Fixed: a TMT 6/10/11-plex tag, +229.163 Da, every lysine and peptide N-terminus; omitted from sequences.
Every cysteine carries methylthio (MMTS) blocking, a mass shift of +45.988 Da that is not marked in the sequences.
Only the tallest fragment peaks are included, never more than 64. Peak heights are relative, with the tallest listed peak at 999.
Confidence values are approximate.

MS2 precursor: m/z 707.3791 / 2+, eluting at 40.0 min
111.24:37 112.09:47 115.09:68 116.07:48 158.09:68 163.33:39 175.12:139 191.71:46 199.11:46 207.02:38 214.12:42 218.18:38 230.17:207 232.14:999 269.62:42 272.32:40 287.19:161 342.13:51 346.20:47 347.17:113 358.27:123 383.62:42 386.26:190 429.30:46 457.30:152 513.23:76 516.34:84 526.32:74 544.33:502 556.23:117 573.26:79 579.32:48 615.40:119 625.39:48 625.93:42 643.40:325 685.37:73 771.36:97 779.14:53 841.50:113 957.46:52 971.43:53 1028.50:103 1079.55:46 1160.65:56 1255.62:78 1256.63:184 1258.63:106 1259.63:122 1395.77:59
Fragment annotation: 175.12 y(1); 232.14 y(2); 347.17 y(3); 573.26 y(5); 771.36 y(7); 957.46 y(9); 1028.50 y(10); 287.19 b(1); 386.26 b(2); 457.30 b(3); 544.33 b(4); 643.40 b(5); 841.50 b(7); 158.09 y(1)-17; 556.23 y(5)-17; 526.32 b(4)-18; 625.39 b(5)-18; 358.27 a(2); 429.30 a(3); 516.34 a(4); 615.40 a(5); 199.11 int(PT); 342.13 int(PED); 112.09 immonium R-17; 230.17 tag ion
Matches:
#1 GVASVPTPEDGR | 0.99
Mods: only the fixed ones
Elemental formula: C57[13C]4H101N16[15N]O21
Calculated monoisotopic mass: 1412.7462 Da
Bond coverage: 9 of 11
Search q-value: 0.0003
Protein: Solute carrier family 12 member 7 (SLC12A7, Q7YRU6)
Position in protein: 418-429
Protein's organism: Oryctolagus cuniculus
Neutral mass: 1412.744 Da
Order taken from the database: P6-T7, P8-E9

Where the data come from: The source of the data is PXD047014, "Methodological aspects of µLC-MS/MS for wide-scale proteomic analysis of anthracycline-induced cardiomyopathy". Sampled organism(s): Oryctolagus cuniculus. LV myocardium lysed in SDC/urea, TCEP/MMTS, acetone precipitation, Lys-C/trypsin digestion, TMT 10-plex labelling and pooling, high-pH reversed-phase fractionation, microflow (HALO C18, 1 mm) or nanoflow LC on Q Exactive Plus, positive mode MS2. Sample conditions: strain: New Zealand White; material: left ventricular myocardium; tmt channels: daunorubicin-treated and saline control, 3 animals each. The protease used was trypsin. These are HCD spectra.